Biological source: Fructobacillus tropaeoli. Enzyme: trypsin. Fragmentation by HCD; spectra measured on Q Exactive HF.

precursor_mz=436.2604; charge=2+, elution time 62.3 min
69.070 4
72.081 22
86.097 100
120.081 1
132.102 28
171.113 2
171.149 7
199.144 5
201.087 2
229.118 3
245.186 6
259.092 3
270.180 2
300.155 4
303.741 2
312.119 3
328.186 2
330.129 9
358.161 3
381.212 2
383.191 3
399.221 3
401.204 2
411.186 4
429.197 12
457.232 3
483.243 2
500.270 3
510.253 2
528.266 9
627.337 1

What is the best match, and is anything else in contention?
VVEEAVIL (confident)

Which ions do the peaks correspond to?
ion	m/z
imm(V)	72.081
imm(L/I)	86.097
y1	132.102
internal-AV	171.113
a2	171.149
b2	199.144
internal-EA	201.087
internal-VE	229.118
y2	245.186
internal-EE	259.092
internal-EAV	300.155
internal-EEA-H2O	312.119
b3	328.186
internal-EEA	330.129
internal-VEE	358.161
internal-VEEA	429.197
b4	457.232
a5	500.270
b5-H2O	510.253
b5	528.266
b6	627.337

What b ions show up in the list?
b2, b3, b4, b5 and b6.